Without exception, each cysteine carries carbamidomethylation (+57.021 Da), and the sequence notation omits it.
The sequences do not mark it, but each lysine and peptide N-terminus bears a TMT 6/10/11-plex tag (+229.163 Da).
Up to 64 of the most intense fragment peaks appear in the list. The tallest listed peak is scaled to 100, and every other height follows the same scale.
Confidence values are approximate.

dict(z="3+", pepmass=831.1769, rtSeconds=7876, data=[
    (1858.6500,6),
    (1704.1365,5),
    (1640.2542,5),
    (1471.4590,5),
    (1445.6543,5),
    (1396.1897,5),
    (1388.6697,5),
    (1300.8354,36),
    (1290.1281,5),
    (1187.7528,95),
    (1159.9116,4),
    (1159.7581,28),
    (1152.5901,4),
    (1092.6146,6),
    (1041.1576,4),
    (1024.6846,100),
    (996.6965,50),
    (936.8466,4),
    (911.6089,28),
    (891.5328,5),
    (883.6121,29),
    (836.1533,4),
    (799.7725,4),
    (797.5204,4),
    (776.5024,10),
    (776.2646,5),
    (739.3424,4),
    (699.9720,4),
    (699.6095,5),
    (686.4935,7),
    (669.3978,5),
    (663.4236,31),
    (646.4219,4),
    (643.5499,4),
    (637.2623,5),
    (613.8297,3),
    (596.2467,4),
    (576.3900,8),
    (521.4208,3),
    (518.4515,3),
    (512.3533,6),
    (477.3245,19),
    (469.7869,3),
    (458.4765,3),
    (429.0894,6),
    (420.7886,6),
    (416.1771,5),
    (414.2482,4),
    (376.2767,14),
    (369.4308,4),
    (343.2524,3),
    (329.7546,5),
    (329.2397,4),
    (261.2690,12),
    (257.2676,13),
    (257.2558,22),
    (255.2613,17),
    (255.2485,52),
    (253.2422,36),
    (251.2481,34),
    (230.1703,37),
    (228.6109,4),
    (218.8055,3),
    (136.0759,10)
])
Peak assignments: Y immonium (136.0759); cleaved tag (230.1703); b1 (329.2397); y1 (376.2767); VNSD internal (416.1771); b4(2+) (420.7886); y2 (477.3245); y3 (576.3900); y4 (663.4236); b2 (686.4935); y5 (776.5024); a5 (883.6121); y6 (891.5328); b5 (911.6089); a6 (996.6965); b6 (1024.6846); y8 (1092.6146); a7 (1159.7581); b7 (1187.7528); b8 (1300.8354)
Ranked matches:
1. VKPGALYLVNSDLSVTK [99%]
PTMs: only the fixed ones | Calculated monoisotopic mass: 2490.5030 Da | Precursor error: +2.4 ppm | Share of listed intensity explained: 60% | Bonds covered: 14 of 16 | Order not shown by the fragments: P3-G4, N10-S11

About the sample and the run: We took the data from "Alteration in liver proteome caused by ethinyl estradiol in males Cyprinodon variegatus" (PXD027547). Taxon: Cyprinodon variegatus. Sample conditions: run type: fraction series; material: liver; sex: male; TMT mix: 5 ethinyl estradiol 100 ng/L pools and 5 solvent control (DMSO) pools; time: 7 days exposure. Peptides were produced with trypsin as the protease. The mass spectrometer used for acquisition was LTQ Orbitrap Elite.